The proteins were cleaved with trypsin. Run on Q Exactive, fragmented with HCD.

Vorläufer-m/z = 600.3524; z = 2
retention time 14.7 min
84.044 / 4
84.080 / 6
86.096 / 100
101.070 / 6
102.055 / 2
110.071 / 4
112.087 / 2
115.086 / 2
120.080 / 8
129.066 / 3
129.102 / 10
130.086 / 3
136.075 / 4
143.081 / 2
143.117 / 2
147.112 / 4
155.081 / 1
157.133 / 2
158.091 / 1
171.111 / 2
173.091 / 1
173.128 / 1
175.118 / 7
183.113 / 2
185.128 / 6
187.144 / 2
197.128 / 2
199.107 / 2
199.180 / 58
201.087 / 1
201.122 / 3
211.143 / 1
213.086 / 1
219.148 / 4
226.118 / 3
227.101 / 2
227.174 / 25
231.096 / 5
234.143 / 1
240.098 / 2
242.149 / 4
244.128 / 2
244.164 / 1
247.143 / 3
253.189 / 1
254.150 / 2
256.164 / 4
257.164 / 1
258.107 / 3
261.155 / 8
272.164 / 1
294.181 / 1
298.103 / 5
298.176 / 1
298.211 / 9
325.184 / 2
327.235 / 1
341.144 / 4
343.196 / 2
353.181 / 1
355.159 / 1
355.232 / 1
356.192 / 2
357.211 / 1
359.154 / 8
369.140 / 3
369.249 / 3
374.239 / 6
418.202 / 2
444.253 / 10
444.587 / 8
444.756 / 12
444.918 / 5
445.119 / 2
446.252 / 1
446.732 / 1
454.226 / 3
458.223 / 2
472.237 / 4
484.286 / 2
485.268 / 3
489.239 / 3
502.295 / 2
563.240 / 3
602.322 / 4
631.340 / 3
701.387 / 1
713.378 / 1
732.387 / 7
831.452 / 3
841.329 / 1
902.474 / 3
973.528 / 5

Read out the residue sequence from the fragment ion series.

The precursor ion (m/z 600.3524, charge 2+) has a neutral mass of 1198.690 Da.

We read the y series from the C-terminus, starting from water plus a proton (19.018):
y1 147.112: +128.094 = K
y2 261.155: +114.043 = N
y3 374.239: +113.084 = L/I
y4 502.295: +128.056 = Q
y5 631.340: +129.045 = E
y6 732.387: +101.047 = T
y7 831.452: +99.065 = V
y9 973.528: +142.076 = a gap consistent with A + A
Last y -> MH+ (whole peptide): 226.17 = a gap consistent with L/I + L/I

The b series goes from the N-terminus, and its starting value is a proton (1.007):
b2 227.174: +226.167 = a gap consistent with L/I + L/I
b3 298.211: +71.037 = A
b4 369.249: +71.038 = A

Result: <226.167>AAVTEQLNK, incomplete where a mass is shown. L is written for L/I.

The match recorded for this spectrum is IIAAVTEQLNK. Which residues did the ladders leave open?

II accounts for the 226.167 gap (calc. 226.168).
The peptide's calculated mass is 1198.692 Da.

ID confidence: 0.99
Identified fragments: E-H2O immonium at 84.044, K-NH3 immonium at 84.080, L/I immonium at 86.096, Q immonium at 101.070, E immonium at 102.055, internal AA-CO at 115.086, y1-H2O at 129.102, y1-NH3 at 130.086, internal AA at 143.081, internal AV-CO at 143.117, y1 at 147.112, internal IA-CO at 157.133, internal AV at 171.111, internal VT-CO at 173.128, internal VT-H2O at 183.113, internal IA at 185.128, a2 at 199.180, internal VT at 201.122, internal TE-H2O at 213.086, b2 at 227.174, internal TE at 231.096, internal EQ-H2O at 240.098, internal QL at 242.149, y2-NH3 at 244.128, internal IAA at 256.164, internal EQ at 258.107, y2 at 261.155, b3 at 298.211, internal TEQ-H2O at 341.144, internal AAVT at 343.196, internal IAAV at 355.232, internal QLN at 356.192, y3-NH3 at 357.211, internal TEQ at 359.154, b4 at 369.249, y3 at 374.239, internal VTEQ at 458.223, internal TEQL at 472.237, y4-H2O at 484.286, y4-NH3 at 485.268, y4 at 502.295, y5 at 631.340, y6 at 732.387, y7 at 831.452, y9 at 973.528